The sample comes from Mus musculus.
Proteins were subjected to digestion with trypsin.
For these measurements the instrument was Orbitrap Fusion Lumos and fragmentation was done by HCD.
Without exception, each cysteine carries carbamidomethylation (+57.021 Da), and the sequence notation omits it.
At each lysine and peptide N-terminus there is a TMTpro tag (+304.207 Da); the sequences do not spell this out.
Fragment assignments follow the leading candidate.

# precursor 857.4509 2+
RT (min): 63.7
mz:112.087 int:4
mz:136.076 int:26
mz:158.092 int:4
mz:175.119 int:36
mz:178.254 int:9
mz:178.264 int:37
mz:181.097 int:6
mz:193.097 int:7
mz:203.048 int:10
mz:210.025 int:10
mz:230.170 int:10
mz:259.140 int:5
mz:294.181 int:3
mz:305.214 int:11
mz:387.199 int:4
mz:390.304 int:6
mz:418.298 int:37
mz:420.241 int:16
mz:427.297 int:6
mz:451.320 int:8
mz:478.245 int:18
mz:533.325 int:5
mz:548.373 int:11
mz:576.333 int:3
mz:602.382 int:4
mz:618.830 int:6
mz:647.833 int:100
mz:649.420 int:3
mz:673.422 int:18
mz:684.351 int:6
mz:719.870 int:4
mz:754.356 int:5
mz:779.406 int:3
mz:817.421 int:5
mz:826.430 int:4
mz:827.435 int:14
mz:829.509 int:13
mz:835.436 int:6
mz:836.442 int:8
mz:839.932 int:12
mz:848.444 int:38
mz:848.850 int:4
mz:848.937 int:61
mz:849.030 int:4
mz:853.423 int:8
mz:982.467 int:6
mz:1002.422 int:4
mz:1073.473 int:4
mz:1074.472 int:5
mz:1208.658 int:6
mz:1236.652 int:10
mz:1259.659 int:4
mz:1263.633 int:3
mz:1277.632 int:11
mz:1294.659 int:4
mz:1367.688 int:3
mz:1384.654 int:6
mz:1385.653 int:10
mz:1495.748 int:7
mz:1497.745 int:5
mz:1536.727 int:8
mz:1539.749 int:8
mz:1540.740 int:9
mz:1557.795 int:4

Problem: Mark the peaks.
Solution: 175.119 is y1, 478.245 is y4, 754.356 is y6, 853.423 is y7, 982.467 is y8, 1294.659 is y11, 647.833 is y11^2, 420.241 is b1, 576.333 is b3, 1236.652 is b8, 618.830 is b8^2, 1367.688 is b9, 684.351 is b9^2, 719.870 is b10^2, 158.092 is y1-NH3, 259.140 is y2-NH3, 1277.632 is y11-NH3, 1208.658 is a8, 848.444 is precursor-H2O^2, 848.937 is precursor-NH3^2, 112.087 is R-NH3 immonium, 305.214 is cleaved tag

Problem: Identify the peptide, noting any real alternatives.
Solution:
#1 DGVREVFEMATR (almost certain)

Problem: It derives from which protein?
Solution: Transforming protein RhoA (Rhoa, Q9QUI0), residues 165 to 176.

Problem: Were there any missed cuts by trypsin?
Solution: Uncut after R4; total 1.